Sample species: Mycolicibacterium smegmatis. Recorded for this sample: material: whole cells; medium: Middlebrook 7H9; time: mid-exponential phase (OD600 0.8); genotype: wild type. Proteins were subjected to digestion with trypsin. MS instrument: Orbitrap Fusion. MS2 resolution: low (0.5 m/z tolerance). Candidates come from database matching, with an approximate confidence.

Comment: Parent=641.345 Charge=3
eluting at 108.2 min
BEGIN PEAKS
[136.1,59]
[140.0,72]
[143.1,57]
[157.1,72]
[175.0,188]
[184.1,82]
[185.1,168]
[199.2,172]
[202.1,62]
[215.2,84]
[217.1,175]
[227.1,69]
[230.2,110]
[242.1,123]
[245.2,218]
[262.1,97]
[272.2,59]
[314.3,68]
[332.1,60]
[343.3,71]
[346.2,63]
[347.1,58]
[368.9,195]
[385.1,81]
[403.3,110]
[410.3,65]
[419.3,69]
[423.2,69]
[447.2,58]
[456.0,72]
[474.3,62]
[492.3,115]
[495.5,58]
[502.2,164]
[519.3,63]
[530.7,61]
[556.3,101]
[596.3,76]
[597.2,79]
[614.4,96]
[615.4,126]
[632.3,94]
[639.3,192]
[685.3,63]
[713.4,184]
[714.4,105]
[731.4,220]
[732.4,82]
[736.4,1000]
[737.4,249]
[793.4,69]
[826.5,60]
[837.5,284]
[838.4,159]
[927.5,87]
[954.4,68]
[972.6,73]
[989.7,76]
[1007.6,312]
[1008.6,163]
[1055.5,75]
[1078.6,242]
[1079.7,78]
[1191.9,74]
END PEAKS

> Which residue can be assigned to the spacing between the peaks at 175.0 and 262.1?
Gap of 87.1 observed, consistent with residue mass 87.0 for serine (S).

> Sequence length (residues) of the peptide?
The peptide has 18 residues.

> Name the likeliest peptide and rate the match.
QTPFSAVIAGLTPFMVSR
Chance of being right: 99%
Could also be: -

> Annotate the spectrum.
175.0 = y1, 262.1 = y2, 492.3 = y4, 639.3 = y5, 736.4 = y6, 368.9 = y6++, 837.5 = y7, 419.3 = y7++, 1007.6 = y9, 1078.6 = y10, 596.3 = y11++, 230.2 = b2, 632.3 = b6, 731.4 = b7, 972.6 = b10, 157.1 = y1-H2O, 245.2 = y2-NH3, 614.4 = b6-H2O, 713.4 = b7-H2O, 826.5 = b8-H2O, 954.4 = b10-H2O, 202.1 = a2, 714.4 = b7-H2O iso1, 732.4 = b7 iso1, 737.4 = y6 iso1, 838.4 = y7 iso1, 1008.6 = y9 iso1, 1079.7 = y10 iso1

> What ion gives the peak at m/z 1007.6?
The ion y9 gives the peak at m/z 1007.6; it corresponds to the last 9 residues (GLTPFMVSR), charge 1+.

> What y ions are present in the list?
y1, y2, y4, y5, y6, y7, y9, y10 and y11.

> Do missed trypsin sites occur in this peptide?
No.